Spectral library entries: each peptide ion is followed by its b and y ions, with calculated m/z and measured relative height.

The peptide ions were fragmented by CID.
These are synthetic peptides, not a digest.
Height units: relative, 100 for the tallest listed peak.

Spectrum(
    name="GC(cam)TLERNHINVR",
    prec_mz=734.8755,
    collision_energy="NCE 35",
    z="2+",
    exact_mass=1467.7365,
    mzs=[274.19, 319.11, 388.23, 432.19, 454.76, 484.72, 501.31, 519.28, 541.26, 561.23, 575.83, 598.29, 626.35, 638.37, 647.82, 706.36, 717.33, 752.42, 831.38, 968.44, 1037.56, 1081.52, 1195.56, 1294.63],
    intensities=[5, 2, 11, 4, 44, 5, 11, 4, 5, 5, 4, 29, 13, 29, 22, 33, 100, 27, 11, 11, 4, 18, 7, 20],
    annotation=["y(2)+", "b(3)+", "y(3)+", "b(4)+", "y(7)++", "b(8)++", "y(4)+", "y(8)++", "b(9)++", "b(5)+", "y(9)++", "b(10)++", "y(10)++", "y(5)+", "b(11)++", "y(11)++", "b(6)+", "y(6)+", "b(7)+", "b(8)+", "y(8)+", "b(9)+", "b(10)+", "b(11)+"]
)

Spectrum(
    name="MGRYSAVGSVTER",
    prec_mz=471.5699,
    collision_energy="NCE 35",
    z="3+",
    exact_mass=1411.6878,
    mzs=[173.09, 175.12, 252.64, 254.62, 296.16, 298.14, 304.16, 324.67, 333.66, 345.17, 374.20, 383.19, 405.21, 409.72, 411.70, 453.24, 455.22, 504.28, 508.23, 534.77, 555.27, 591.31, 595.27, 612.82, 619.80, 641.33, 648.33, 666.30, 747.40, 765.37, 822.39, 909.42],
    intensities=[2, 8, 7, 2, 8, 3, 14, 17, 9, 9, 25, 68, 97, 5, 20, 26, 32, 40, 3, 2, 14, 27, 6, 2, 6, 16, 100, 42, 5, 32, 8, 4],
    annotation=["b(3)++", "y(1)+", "y(4)++", "b(4)++", "y(5)++", "b(5)++", "y(2)+", "y(6)++", "b(6)++", "b(3)+", "y(7)++", "b(7)++", "y(3)+", "y(8)++", "b(8)++", "y(9)++", "b(9)++", "y(4)+", "b(4)+", "y(10)++", "b(11)++", "y(5)+", "b(5)+", "y(11)++", "b(12)++", "y(12)++", "y(6)+", "b(6)+", "y(7)+", "b(7)+", "b(8)+", "b(9)+"]
)

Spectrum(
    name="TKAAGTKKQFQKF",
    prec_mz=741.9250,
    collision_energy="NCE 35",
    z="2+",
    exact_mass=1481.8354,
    mzs=[230.15, 294.18, 301.19, 372.22, 422.24, 429.25, 530.29, 569.31, 591.84, 595.34, 627.35, 658.39, 659.39, 691.40, 697.37, 786.48, 825.46, 914.54, 953.56, 1054.60, 1061.61, 1111.63, 1182.66, 1189.67, 1253.70],
    intensities=[2, 5, 1, 2, 1, 1, 2, 4, 4, 19, 20, 7, 100, 2, 5, 6, 6, 4, 4, 3, 9, 8, 5, 12, 6],
    annotation=["b(2)+", "y(2)+", "b(3)+", "b(4)+", "y(3)+", "b(5)+", "b(6)+", "y(4)+", "y(10)++", "b(11)++", "y(11)++", "b(7)+", "b(12)++", "y(12)++", "y(5)+", "b(8)+", "y(6)+", "b(9)+", "y(7)+", "y(8)+", "b(10)+", "y(9)+", "y(10)+", "b(11)+", "y(11)+"]
)

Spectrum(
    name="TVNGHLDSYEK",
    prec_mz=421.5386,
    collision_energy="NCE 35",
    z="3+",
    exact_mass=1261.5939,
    mzs=[201.12, 446.21, 474.72, 531.75, 581.28],
    intensities=[8, 4, 2, 100, 7],
    annotation=["b(2)+", "y(7)++", "y(8)++", "y(9)++", "y(10)++"]
)

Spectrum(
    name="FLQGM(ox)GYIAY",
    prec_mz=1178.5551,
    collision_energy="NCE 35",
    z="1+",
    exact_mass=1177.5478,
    mzs=[389.22, 446.24, 529.27, 586.29, 593.28, 650.30, 733.32, 790.34, 813.36, 918.40, 926.44, 997.48],
    intensities=[1, 2, 2, 3, 7, 4, 3, 17, 30, 15, 85, 100],
    annotation=["b(3)+", "b(4)+", "y(4)+", "y(5)+", "b(5)+", "b(6)+", "y(6)+", "y(7)+", "b(7)+", "y(8)+", "b(8)+", "b(9)+"]
)

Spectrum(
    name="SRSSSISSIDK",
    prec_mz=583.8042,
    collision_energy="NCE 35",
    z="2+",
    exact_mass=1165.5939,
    mzs=[244.14, 262.14, 331.17, 375.22, 418.20, 453.24, 462.26, 505.24, 510.75, 540.29, 549.29, 618.32, 662.37, 705.35, 749.40, 792.38, 836.44, 905.47, 923.47, 1020.50],
    intensities=[11, 43, 5, 11, 3, 3, 17, 8, 3, 2, 37, 29, 15, 23, 6, 40, 9, 78, 20, 100],
    annotation=["b(2)+", "y(2)+", "b(3)+", "y(3)+", "b(4)+", "b(9)++", "y(4)+", "b(5)+", "b(10)++", "y(10)++", "y(5)+", "b(6)+", "y(6)+", "b(7)+", "y(7)+", "b(8)+", "y(8)+", "b(9)+", "y(9)+", "b(10)+"]
)

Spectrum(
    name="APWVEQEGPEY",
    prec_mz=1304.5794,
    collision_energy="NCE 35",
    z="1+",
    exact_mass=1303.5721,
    mzs=[408.18, 454.24, 465.20, 583.29, 594.24, 711.35, 722.30, 840.39, 851.34, 897.41, 950.41, 994.46, 1123.51, 1136.49, 1233.54],
    intensities=[4, 5, 6, 11, 7, 37, 25, 100, 14, 74, 17, 5, 78, 27, 11],
    annotation=["y(3)+", "b(4)+", "y(4)+", "b(5)+", "y(5)+", "b(6)+", "y(6)+", "b(7)+", "y(7)+", "b(8)+", "y(8)+", "b(9)+", "b(10)+", "y(9)+", "y(10)+"]
)

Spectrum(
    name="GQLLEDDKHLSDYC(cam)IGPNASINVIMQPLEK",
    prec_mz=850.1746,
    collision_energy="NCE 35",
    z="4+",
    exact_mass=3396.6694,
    mzs=[276.16, 299.17, 346.17, 373.20, 383.87, 389.24, 412.26, 412.88, 429.74, 450.23, 451.22, 479.28, 486.29, 505.58, 518.76, 536.30, 541.30, 575.30, 592.84, 596.61, 614.35, 615.62, 618.81, 636.36, 647.97, 656.33, 671.87, 676.33, 685.99, 709.67, 728.90, 738.68, 745.39, 757.86, 771.35, 776.37, 777.42, 805.93, 814.38, 833.75, 837.88, 858.48, 862.47, 876.45, 885.10, 894.42, 899.45, 914.79, 922.93, 928.78, 942.49, 953.13, 957.54, 971.45, 996.15, 1003.82, 1024.02, 1028.48, 1033.84, 1036.51, 1041.51, 1063.99, 1071.59, 1081.53, 1084.53, 1107.51, 1114.22, 1125.05, 1149.59, 1164.05, 1181.59, 1184.67, 1221.07, 1236.62, 1250.12, 1270.61, 1271.70, 1327.15, 1342.74, 1351.65, 1392.67, 1456.78, 1493.72, 1505.23, 1553.84],
    intensities=[3, 4, 2, 8, 2, 3, 2, 3, 8, 3, 2, 3, 63, 6, 4, 4, 4, 9, 4, 11, 36, 17, 11, 8, 7, 11, 11, 16, 18, 40, 8, 8, 100, 22, 30, 10, 15, 7, 50, 29, 27, 47, 10, 8, 46, 70, 9, 8, 44, 50, 10, 14, 18, 89, 15, 13, 7, 11, 11, 8, 16, 25, 40, 8, 77, 24, 10, 8, 2, 43, 4, 3, 20, 3, 3, 57, 36, 6, 2, 1, 4, 5, 1, 2, 1],
    annotation=["y(2)+", "b(3)+", "b(9)+++", "y(6)++", "b(10)+++", "y(3)+", "b(4)+", "b(11)+++", "y(7)++", "b(8)++", "b(12)+++", "y(8)++", "y(4)+", "b(13)+++", "b(9)++", "y(9)++", "b(5)+", "b(10)++", "y(10)++", "b(15)+++", "y(5)+", "b(16)+++", "b(11)++", "y(11)++", "b(17)+++", "b(6)+", "y(12)++", "b(12)++", "b(18)+++", "b(19)+++", "y(13)++", "b(20)+++", "y(6)+", "b(13)++", "b(7)+", "b(21)+++", "y(14)++", "y(15)++", "b(22)+++", "y(22)+++", "b(14)++", "y(7)+", "y(16)++", "y(23)+++", "b(24)+++", "b(15)++", "b(8)+", "y(24)+++", "b(16)++", "b(25)+++", "y(17)++", "y(25)+++", "y(8)+", "b(17)++", "y(26)+++", "b(27)+++", "y(18)++", "b(18)++", "y(27)+++", "b(9)+", "b(28)+++", "b(19)++", "y(9)+", "y(19)++", "b(29)+++", "b(20)++", "y(29)+++", "y(20)++", "b(10)+", "b(21)++", "y(21)++", "y(10)+", "b(22)++", "b(11)+", "y(22)++", "b(23)++", "y(11)+", "b(24)++", "y(12)+", "b(12)+", "b(25)++", "y(13)+", "y(26)++", "b(27)++", "y(14)+"]
)

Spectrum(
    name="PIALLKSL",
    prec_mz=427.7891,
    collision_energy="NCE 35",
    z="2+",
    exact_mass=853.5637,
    mzs=[132.10, 211.14, 219.13, 282.18, 318.73, 347.23, 362.24, 379.26, 395.27, 460.31, 508.35, 573.40, 636.44, 644.43, 723.48, 757.52],
    intensities=[3, 30, 12, 14, 2, 9, 11, 6, 12, 14, 13, 14, 15, 100, 5, 7],
    annotation=["y(1)+", "b(2)+", "y(2)+", "b(3)+", "b(6)++", "y(3)+", "b(7)++", "y(7)++", "b(4)+", "y(4)+", "b(5)+", "y(5)+", "b(6)+", "y(6)+", "b(7)+", "y(7)+"]
)

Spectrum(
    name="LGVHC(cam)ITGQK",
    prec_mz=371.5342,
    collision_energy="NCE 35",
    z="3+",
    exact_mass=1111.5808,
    mzs=[171.11, 270.18, 332.19, 340.68, 353.68, 391.20, 407.24, 422.21, 433.24, 471.74, 500.26, 546.32, 706.36],
    intensities=[3, 2, 5, 2, 5, 2, 2, 8, 11, 15, 100, 1, 2],
    annotation=["b(2)+", "b(3)+", "y(3)+", "b(6)++", "y(6)++", "b(7)++", "b(4)+", "y(7)++", "y(4)+", "y(8)++", "y(9)++", "y(5)+", "y(6)+"]
)

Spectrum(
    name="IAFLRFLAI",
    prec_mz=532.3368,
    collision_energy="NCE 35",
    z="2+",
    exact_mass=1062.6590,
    mzs=[185.13, 203.14, 316.22, 332.20, 374.73, 431.27, 440.28, 445.28, 463.29, 466.79, 475.79, 601.38, 619.39, 732.48, 748.45, 861.53, 879.55, 932.57, 950.58],
    intensities=[15, 40, 2, 11, 3, 14, 39, 7, 8, 86, 1, 16, 19, 16, 13, 100, 56, 51, 7],
    annotation=["b(2)+", "y(2)+", "y(3)+", "b(3)+", "b(6)++", "b(7)++", "y(7)++", "b(4)+", "y(4)+", "b(8)++", "y(8)++", "b(5)+", "y(5)+", "y(6)+", "b(6)+", "b(7)+", "y(7)+", "b(8)+", "y(8)+"]
)

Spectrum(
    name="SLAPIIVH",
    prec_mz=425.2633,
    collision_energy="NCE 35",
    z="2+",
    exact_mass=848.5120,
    mzs=[201.12, 272.16, 289.69, 325.21, 368.23, 369.21, 481.31, 578.37, 649.40],
    intensities=[59, 52, 21, 39, 3, 2, 2, 100, 99],
    annotation=["b(2)+", "b(3)+", "y(5)++", "y(6)++", "y(3)+", "b(4)+", "y(4)+", "y(5)+", "y(6)+"]
)

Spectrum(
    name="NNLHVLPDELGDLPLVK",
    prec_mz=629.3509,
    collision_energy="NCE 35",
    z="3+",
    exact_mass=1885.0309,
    mzs=[342.18, 427.77, 456.32, 516.76, 569.40, 573.30, 578.30, 598.33, 601.81, 654.87, 659.33, 684.43, 691.39, 715.87, 741.45, 764.39, 820.94, 829.48, 854.53, 870.47, 903.47, 1032.51],
    intensities=[3, 12, 18, 30, 9, 53, 2, 31, 29, 1, 12, 20, 25, 25, 100, 1, 2, 2, 7, 27, 3, 21],
    annotation=["b(3)+", "y(8)++", "y(4)+", "b(9)++", "y(5)+", "b(10)++", "b(5)+", "y(11)++", "b(11)++", "y(12)++", "b(12)++", "y(6)+", "b(6)+", "b(13)++", "y(7)+", "b(14)++", "b(15)++", "y(15)++", "y(8)+", "b(16)++", "b(8)+", "b(9)+"]
)